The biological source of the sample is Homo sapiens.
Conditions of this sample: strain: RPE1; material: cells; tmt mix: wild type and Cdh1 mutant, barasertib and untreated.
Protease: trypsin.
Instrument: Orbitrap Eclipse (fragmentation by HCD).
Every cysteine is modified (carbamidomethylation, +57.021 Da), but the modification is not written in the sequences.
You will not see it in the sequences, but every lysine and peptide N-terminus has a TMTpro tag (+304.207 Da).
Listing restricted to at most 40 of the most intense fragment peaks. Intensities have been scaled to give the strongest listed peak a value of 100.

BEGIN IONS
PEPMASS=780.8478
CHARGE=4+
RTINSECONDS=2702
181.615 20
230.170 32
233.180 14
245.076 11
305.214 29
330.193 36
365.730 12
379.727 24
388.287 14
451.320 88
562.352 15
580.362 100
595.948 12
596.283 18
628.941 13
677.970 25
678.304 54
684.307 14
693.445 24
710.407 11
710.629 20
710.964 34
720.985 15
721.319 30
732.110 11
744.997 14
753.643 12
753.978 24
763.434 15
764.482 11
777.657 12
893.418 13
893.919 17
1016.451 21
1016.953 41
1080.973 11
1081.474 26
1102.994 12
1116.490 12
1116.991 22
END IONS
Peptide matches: {"RES[Phospho]VAS[Phospho]GDDRAEEDMDEAIEK": "good"}
Elemental formula: C108[13C]14H202N30[15N]4O54P2S; Theoretical neutral mass: 3119.3653 Da; Precursor mass error: -1.0 ppm; Explained intensity: 35%; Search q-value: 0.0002; Protein match: Microtubule-associated protein 1B (MAP1B, P46821); Protein positions: 990-1010; Protein's organism: Homo sapiens; Order taken from the database: R1-E17
Peak assignments: 451.320: y1; 580.362: y2; 693.445: y3; 764.482: y4; 562.352: y2-H2O; 330.193: b3-H3PO4^2+; 379.727: b4-H3PO4^2+; 305.214: intact tag